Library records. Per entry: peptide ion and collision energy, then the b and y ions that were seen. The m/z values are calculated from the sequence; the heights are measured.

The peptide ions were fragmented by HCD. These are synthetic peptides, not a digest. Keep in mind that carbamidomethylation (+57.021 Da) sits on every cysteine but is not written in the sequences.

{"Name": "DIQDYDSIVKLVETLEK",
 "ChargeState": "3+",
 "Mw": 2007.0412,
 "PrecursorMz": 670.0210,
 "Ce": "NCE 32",
 "data": {"147.113": [25.3, "y1"],"229.118": [51.7, "b2"],"276.155": [28.7, "y2"],"357.177": [11.5, "b3"],"389.239": [12.6, "y3"],"472.204": [4.6, "b4"],"480.292": [13.8, "y8++"],"490.287": [31.0, "y4"],"529.826": [8.0, "y9++"],"586.368": [5.7, "y10++"],"619.330": [36.8, "y5"],"629.884": [40.2, "y11++"],"687.398": [32.2, "y12++"],"718.398": [36.8, "y6"],"768.930": [51.7, "y13++"],"826.443": [100.0, "y14++"],"831.482": [49.4, "y7"],"890.472": [85.1, "y15++"],"931.475": [2.3, "b16++"],"959.577": [41.4, "y8"],"1058.646": [35.6, "y9"],"1171.730": [8.0, "y10"],"1258.762": [9.2, "y11"],"1290.658": [2.3, "b11"],"1373.789": [5.7, "y12"],"1536.852": [2.3, "y13"]}}

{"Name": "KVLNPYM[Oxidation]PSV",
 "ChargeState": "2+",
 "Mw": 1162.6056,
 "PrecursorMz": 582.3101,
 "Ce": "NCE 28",
 "data": {"118.086": [3.0, "y1"],"205.118": [9.0, "y2"],"276.679": [1.0, "b5++"],"302.171": [100.0, "y3"],"341.255": [6.0, "b3"],"358.211": [9.0, "b6++"],"431.728": [20.0, "b7++"],"449.206": [6.0, "y4"],"455.298": [13.0, "b4"],"523.771": [3.0, "b9++"],"552.350": [6.0, "b5"],"709.323": [13.0, "y6"],"715.414": [16.0, "b6"],"823.365": [2.0, "y7"],"862.449": [81.0, "b7"],"1046.534": [3.0, "b9"]}}

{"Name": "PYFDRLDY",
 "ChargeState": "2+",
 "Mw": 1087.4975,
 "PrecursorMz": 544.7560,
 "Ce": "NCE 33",
 "data": {"182.081": [24.0, "y1"],"261.123": [12.0, "b2"],"340.164": [4.0, "b5++"],"454.219": [7.0, "b7++"],"566.293": [12.0, "y4"],"681.320": [15.0, "y5"],"828.389": [100.0, "y6"],"907.431": [4.0, "b7"],"991.452": [78.0, "y7"]}}

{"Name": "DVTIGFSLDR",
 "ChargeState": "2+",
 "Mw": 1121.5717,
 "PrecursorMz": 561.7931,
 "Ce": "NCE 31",
 "data": {"175.119": [10.0, "y1"],"215.103": [23.0, "b2"],"290.146": [1.0, "y2"],"316.150": [20.0, "b3"],"403.230": [2.0, "y3"],"404.222": [1.0, "y7++"],"490.262": [10.0, "y4"],"637.330": [13.0, "y5"],"694.352": [100.0, "y6"],"807.436": [25.0, "y7"],"908.484": [33.0, "y8"]}}